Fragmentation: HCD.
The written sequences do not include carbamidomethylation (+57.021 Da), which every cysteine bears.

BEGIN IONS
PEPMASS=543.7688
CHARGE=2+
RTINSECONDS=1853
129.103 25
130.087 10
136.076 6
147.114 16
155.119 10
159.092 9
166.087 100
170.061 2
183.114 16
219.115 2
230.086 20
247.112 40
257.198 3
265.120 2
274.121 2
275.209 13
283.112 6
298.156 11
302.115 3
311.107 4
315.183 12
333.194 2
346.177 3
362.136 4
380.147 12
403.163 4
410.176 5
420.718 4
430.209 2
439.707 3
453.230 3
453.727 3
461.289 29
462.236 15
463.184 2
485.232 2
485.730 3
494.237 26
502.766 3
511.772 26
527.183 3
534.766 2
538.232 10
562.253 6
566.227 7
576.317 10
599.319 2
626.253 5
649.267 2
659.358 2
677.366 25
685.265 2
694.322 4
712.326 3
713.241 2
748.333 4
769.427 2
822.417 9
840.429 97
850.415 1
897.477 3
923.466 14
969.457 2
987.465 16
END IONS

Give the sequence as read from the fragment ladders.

The 2+ precursor ion, m/z 543.7688, has neutral mass 1085.523 Da.

y-ion ladder, read starting at the C-terminus, from H2O plus a proton (19.018):
y1 147.114: +128.096 = K
y2 275.209: +128.095 = K
y3 461.289: +186.080 = W
y4 576.317: +115.028 = D
y5 677.366: +101.049 = T
y6 840.429: +163.063 = Y
y7 987.465: +147.036 = M(+15.99)
From the last y ion up to MH+: 99.07 = V

b series, read from the N-terminus, starting from a proton (1.007):
b2 247.112: +246.105 = a gap that could be M(+15.99) + V
b3 410.176: +163.064 = Y
b5 626.253: +216.077 = a gap that could be D + T, or E + S
Delta mass, final b ion to full peptide (MH+ minus water): 442.27 = a gap (residues unknown)

The peptide comes out as VM(ox)YTDWKK, calculated mass 1085.522 Da.

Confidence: 0.99
Peak labels:
147.11 y1+
275.21 y2+
461.29 y3+
576.32 y4+
677.37 y5+
840.43 y6+
420.72 y6++
987.47 y7+
494.24 y7++
247.11 b2+
410.18 b3+
626.25 b5+
129.10 y1-H2O+
130.09 y1-NH3+
257.20 y2-H2O+
659.36 y5-H2O+
822.42 y6-H2O+
923.47 y7-CH4SO+
969.46 y7-H2O+
462.24 y7-CH4SO++
485.23 y7-H2O++
183.11 b2-CH4SO+
346.18 b3-CH4SO+
562.25 b5-CH4SO+
748.33 b6-CH4SO+
219.12 a2+
511.77 precursor-CH4SO++
534.77 precursor-H2O++
265.12 int(YT)
274.12 int(DW-CO)
283.11 int(M(ox)Y-CO)
302.12 int(DW)
311.11 int(M(ox)Y)
315.18 int(WK)
362.14 int(YTD-H2O)
380.15 int(YTD)
403.16 int(TDW)
430.21 int(DWK)
527.18 int(M(ox)YTD)
566.23 int(YTDW)
136.08 immonium Y
159.09 immonium W